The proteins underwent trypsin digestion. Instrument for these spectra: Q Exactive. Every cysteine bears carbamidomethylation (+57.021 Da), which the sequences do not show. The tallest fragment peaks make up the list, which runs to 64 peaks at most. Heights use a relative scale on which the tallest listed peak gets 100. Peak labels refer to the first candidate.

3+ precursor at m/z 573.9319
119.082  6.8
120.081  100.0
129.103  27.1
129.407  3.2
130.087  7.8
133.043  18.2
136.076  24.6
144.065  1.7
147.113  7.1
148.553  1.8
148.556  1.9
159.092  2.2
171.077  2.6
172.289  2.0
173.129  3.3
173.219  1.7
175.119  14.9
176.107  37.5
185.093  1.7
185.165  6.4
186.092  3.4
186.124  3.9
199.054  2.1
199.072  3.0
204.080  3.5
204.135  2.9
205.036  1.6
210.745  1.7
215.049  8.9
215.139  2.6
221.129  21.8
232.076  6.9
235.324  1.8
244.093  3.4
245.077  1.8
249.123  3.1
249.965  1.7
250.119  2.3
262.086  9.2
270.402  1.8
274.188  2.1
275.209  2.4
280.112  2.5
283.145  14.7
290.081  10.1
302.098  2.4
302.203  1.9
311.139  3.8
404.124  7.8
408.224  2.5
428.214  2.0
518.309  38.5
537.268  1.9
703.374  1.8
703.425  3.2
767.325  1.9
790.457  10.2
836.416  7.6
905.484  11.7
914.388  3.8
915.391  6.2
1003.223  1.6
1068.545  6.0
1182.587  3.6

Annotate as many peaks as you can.
120.081 (imm F); 133.043 (imm C(cam)); 136.076 (imm Y); 175.119 (y1); 186.124 (internal-GK); 221.129 (a2); 244.093 (internal-EN); 249.123 (b2); 262.086 (internal-TC); 274.188 (y2); 290.081 (internal-CE); 404.124 (internal-CEN); 518.309 (y4); 703.425 (y6); 790.457 (y7); 905.484 (y8); 1068.545 (y9); 1182.587 (y10)

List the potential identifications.
FTCENYDSGKPFVR (high)